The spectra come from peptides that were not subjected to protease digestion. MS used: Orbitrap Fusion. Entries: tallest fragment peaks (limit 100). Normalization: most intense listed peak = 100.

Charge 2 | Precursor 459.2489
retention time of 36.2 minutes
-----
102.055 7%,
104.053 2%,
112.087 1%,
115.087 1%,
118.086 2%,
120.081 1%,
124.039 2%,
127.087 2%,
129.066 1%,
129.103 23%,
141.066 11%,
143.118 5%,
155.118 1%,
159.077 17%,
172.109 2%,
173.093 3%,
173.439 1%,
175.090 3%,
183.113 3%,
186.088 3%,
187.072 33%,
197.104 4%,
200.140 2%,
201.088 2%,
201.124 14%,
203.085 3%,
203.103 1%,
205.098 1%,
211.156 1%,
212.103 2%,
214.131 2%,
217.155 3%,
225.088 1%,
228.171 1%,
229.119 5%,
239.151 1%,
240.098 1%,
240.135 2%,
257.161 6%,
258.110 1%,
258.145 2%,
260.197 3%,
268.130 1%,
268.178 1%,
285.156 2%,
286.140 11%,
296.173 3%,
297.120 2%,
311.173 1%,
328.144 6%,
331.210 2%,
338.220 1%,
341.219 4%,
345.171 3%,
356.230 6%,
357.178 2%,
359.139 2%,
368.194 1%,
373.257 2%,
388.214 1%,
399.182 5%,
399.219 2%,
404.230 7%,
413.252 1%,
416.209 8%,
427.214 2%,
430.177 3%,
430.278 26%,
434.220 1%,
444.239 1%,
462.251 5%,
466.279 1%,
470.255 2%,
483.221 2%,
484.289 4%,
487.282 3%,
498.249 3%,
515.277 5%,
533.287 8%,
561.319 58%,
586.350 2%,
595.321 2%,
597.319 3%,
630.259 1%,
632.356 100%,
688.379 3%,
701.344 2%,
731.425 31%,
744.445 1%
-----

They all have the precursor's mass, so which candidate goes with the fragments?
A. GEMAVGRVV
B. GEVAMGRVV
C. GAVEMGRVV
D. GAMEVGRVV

Answer: B
The matched b and y ions number 7 for A, 11 for B, 8 for C and 6 for D.

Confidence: 99%
Identified fragments: 118.086 = y1 | 217.155 = y2 | 373.257 = y3 | 430.278 = y4 | 561.319 = y5 | 632.356 = y6 | 731.425 = y7 | 187.072 = b2 | 286.140 = b3 | 357.178 = b4 | 701.344 = b7 | 356.230 = y3-NH3 | 413.252 = y4-NH3 | 268.130 = b3-H2O | 159.077 = a2 | 258.145 = a3 | 175.090 = int(AM-CO) | 201.124 = int(EV-CO) | 203.085 = int(AM) | 214.131 = int(GR) | 229.119 = int(EV) | 345.171 = int(MGR) | 416.209 = int(AMGR) | 444.239 = int(MGRV) | 102.055 = imm. E | 104.053 = imm. M | 112.087 = imm. R-NH3